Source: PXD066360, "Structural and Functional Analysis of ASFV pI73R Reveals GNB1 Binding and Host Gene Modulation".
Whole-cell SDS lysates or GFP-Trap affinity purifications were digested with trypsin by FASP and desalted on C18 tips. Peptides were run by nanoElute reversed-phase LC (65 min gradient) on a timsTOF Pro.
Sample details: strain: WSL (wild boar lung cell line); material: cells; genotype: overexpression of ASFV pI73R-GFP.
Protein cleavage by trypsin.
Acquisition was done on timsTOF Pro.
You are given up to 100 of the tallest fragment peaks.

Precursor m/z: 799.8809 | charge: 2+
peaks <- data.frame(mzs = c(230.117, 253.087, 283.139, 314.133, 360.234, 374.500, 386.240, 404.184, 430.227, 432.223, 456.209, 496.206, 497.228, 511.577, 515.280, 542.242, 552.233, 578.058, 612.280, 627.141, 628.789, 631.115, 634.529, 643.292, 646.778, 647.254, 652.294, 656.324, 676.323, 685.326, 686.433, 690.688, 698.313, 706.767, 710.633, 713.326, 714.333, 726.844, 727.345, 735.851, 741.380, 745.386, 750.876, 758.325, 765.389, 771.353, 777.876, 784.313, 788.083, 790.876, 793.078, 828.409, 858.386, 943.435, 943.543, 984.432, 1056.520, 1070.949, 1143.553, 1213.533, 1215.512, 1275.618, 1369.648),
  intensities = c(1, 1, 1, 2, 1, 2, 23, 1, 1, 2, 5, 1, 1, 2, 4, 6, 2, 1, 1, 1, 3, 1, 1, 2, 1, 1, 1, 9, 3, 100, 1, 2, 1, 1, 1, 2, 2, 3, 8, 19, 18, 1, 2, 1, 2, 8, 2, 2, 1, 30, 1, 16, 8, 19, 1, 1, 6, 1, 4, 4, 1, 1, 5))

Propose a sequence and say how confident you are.
GATPESLDSPEEPAAK
ID confidence: 0.99

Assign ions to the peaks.
internal PES 314.13, y4 386.24, b5 456.21, y5 515.28, internal PESLD 542.24, b7 656.32, y13-H2O++ 676.32, y13++ 685.33, y14-H2O++ 726.84, y14-NH3++ 727.35, y14++ 735.85, y7 741.38, b8 771.35, precursor-H2O++ 790.88, y8 828.41, b9 858.39, y9 943.44, y10 1056.52, y11 1143.55, y13 1369.65

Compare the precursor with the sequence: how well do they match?
Against the calculated m/z of 799.8808, the error is +0.1 ppm.

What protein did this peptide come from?
Myb-binding protein 1A (A0A8D0RJE3), residues 1638 to 1653; number of other genes with the same peptide: 34.

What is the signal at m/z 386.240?
m/z 386.240 represents y4, namely the last 4 residues (PAAK), charge 1+.

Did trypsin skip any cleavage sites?
There are none.